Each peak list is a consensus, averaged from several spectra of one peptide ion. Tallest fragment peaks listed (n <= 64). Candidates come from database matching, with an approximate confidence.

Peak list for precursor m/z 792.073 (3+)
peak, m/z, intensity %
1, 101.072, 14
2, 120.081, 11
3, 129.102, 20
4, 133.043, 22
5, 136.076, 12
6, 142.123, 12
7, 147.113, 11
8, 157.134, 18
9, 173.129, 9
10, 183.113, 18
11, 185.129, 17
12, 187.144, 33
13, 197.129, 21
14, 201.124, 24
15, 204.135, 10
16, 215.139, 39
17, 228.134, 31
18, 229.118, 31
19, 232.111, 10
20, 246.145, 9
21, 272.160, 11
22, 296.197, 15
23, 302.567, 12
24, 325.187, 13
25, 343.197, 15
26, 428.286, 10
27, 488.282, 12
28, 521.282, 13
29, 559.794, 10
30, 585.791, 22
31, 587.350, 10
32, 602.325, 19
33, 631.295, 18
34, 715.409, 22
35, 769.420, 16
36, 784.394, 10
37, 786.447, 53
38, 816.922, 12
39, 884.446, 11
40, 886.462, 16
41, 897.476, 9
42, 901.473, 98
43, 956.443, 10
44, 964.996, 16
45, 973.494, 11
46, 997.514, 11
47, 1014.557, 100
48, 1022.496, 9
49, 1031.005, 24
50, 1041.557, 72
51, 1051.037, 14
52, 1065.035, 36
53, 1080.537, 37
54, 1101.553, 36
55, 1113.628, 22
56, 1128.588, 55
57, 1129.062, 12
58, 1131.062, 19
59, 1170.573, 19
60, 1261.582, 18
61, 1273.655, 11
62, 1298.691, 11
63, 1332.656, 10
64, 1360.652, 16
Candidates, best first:
1. ITVGTREESQC(cam)VIDALRAEQV | confident
Modifications: carbamidomethylation on C11; Monoisotopic mass: 2373.1958 Da; Intensity explained: 68%; Backbone bonds with an ion: 15 of 20; Order taken from the database: G4-E8, A18-E19
Annotated peaks: 101.072 imm(Q), 133.043 imm(C(cam)), 157.134 int. AL-28, 173.129 int. TV-28, 183.113 int. TV-18, 185.129 int. AL, 187.144 a2, 197.129 b2-18, 201.124 int. TV, 215.139 b2, 228.134 y2-18, 229.118 y2-17, 246.145 y2, 296.197 b3-18, 602.325 y5, 631.295 b11^2, 715.409 y6, 769.420 y7-17, 786.447 y7, 884.446 y8-17, 886.462 b8, 901.473 y8, 964.996 b17^2, 973.494 b9, 1014.557 y9, 1022.496 y18-17^2, 1031.005 y18^2, 1065.035 b19^2, 1080.537 y19^2, 1101.553 b10, 1113.628 y10, 1129.062 b20^2, 1131.062 y20^2, 1261.582 b11, 1273.655 y11, 1332.656 a12, 1360.652 b12

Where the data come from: Organism: Escherichia coli. Fragmentation was done with HCD.